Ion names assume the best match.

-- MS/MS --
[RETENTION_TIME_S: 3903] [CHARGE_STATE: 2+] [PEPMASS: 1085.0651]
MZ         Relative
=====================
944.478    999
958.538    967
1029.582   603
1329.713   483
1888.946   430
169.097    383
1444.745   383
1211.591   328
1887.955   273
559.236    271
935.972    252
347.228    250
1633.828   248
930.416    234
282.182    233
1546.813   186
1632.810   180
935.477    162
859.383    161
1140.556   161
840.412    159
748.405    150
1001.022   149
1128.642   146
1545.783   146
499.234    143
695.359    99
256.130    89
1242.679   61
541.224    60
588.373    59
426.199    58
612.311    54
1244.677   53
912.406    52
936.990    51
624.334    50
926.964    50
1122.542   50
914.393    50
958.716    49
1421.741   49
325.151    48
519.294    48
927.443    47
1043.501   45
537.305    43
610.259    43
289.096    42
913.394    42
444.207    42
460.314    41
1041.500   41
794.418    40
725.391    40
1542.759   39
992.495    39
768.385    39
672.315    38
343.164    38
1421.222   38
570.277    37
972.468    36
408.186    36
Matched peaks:
- 347.228: y_3
- 460.314: y_4
- 588.373: y_5
- 748.405: y_6
- 958.538: y_8
- 1029.582: y_9
- 1128.642: y_10
- 1242.679: y_11
- 1329.713: y_12
- 1444.745: y_13
- 1545.783: y_14
- 1632.810: y_15
- 1887.955: y_18
- 944.478: y_18++
- 1001.022: y_19++
- 169.097: b_2
- 282.182: b_3
- 537.305: b_6
- 624.334: b_7
- 725.391: b_8
- 840.412: b_9
- 927.443: b_10
- 1041.500: b_11
- 1140.556: b_12
- 1211.591: b_13
- 1421.741: b_15
- 935.477: y_18-H2O++
- 935.972: y_18-NH3++
- 992.495: y_19-NH3++
- 519.294: b_6-H2O
- 1122.542: b_12-H2O
- 256.130: PGT internal
- 289.096: C[+57.0215]Q internal
- 343.164: PGTS internal
- 444.207: PGTST internal
- 499.234: PLC[+57.0215]Q internal
- 559.236: PGTSTN[+0.9840] internal
- 1888.946: y_18 isotope
Ranked matches:
  PALPGTSTN[+0.9840]SNVAPLC[+57.0215]QITVK | secure, 99%
PTMs: deamidation on N9 and carbamidomethylation on C16
Monoisotopic mass: 2168.1147 Da
Bonds covered: 14 of 20
Taxon: Homo sapiens
Residues whose order the peaks leave open: P1-A2, P4-T6, P14-L15, T19-K21

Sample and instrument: This one is from Homo sapiens. Sample details: strain: U2OS; treatment: hydroxyurea; time: 24 h; extract: His10-SUMO-2 conjugate purification (denaturing). The peptides result from digestion with trypsin. Fragmentation technique: HCD.